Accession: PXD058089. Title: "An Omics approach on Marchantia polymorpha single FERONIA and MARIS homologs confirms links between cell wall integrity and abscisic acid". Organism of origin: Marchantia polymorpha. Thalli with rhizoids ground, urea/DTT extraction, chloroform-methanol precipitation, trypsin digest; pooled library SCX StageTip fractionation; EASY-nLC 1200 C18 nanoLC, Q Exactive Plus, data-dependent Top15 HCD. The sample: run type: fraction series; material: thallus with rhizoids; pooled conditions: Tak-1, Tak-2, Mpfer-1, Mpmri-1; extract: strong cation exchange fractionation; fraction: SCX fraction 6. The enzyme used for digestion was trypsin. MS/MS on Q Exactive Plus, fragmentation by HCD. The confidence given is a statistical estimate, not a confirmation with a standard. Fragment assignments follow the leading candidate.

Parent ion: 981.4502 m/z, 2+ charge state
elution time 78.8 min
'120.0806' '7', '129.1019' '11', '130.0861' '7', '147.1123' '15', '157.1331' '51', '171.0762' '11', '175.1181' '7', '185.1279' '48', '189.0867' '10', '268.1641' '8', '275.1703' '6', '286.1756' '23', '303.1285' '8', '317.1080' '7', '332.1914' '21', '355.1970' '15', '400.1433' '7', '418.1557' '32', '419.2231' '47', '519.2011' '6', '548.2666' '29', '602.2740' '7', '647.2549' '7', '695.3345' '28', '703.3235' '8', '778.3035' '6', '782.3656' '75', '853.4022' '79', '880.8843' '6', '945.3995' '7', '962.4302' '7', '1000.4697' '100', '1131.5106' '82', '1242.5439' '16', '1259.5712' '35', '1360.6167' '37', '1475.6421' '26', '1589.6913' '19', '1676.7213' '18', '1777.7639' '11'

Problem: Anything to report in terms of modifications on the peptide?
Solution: No, none to report.

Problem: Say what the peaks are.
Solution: F immonium 120.0806 | y1-H2O 129.1019 | y1-NH3 130.0861 | y1 147.1123 | a2 157.1331 | int. TS-H2O 171.0762 | b2 185.1279 | int. TS 189.0867 | b3-H2O 268.1641 | y2 275.1703 | b3 286.1756 | int. TSN 303.1285 | int. SND 317.1080 | y3 332.1914 | b4-H2O 355.1970 | int. TSND 418.1557 | y4 419.2231 | y5 548.2666 | b6 602.2740 | y6 695.3345 | b7 703.3235 | y7 782.3656 | y8 853.4022 | b9-NH3 945.3995 | b9 962.4302 | y9 1000.4697 | y10 1131.5106 | y11-NH3 1242.5439 | y11 1259.5712 | y12 1360.6167 | y13 1475.6421 | y14 1589.6913 | y15 1676.7213 | y16 1777.7639

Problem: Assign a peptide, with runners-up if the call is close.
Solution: AITSNDTQMFASFESGQK
Posterior probability: 99%

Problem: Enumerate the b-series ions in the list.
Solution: b2, b3, b6, b7 and b9.

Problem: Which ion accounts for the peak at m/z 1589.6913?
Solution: m/z 1589.6913 is due to y14, that is, the last 14 residues (NDTQMFASFESGQK), charge 1+.